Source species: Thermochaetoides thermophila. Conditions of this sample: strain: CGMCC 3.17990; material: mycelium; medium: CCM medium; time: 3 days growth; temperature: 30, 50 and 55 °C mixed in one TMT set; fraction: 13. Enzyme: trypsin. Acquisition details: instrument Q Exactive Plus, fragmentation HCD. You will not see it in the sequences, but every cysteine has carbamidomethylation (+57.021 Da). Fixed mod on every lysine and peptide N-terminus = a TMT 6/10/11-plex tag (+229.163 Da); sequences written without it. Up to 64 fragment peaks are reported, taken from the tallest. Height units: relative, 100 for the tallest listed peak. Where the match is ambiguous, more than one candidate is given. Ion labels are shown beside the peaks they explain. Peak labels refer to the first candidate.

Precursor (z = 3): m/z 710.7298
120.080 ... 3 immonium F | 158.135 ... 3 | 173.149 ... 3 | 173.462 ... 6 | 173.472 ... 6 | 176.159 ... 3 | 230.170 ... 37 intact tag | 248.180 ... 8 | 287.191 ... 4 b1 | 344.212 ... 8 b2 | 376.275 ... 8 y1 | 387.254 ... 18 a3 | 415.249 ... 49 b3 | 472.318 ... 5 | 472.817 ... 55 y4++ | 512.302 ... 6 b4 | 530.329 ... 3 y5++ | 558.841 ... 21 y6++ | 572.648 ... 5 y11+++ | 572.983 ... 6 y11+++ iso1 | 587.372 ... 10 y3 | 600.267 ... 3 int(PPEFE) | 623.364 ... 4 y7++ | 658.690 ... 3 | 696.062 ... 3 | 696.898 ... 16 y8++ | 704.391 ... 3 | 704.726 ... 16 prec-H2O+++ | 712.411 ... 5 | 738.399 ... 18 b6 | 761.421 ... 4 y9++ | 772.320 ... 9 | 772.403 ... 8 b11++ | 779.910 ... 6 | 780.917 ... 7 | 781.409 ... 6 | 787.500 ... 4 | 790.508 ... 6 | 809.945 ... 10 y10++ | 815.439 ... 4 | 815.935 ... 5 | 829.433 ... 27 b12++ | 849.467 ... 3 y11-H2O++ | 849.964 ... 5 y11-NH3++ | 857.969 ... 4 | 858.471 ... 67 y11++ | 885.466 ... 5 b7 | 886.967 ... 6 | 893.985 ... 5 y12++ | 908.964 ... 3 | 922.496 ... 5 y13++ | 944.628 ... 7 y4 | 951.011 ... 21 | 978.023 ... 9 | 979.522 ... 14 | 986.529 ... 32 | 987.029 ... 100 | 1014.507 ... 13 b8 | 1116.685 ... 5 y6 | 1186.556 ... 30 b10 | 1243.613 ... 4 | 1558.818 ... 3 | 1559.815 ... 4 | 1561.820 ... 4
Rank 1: GGAPPEFEGDKNPK (99%)
Elemental formula: C87[13C]12H155N20[15N]3O28
Calculated monoisotopic mass: 2129.1726 Da
Mass error: -2.3 ppm
Organism: Chaetomium thermophilum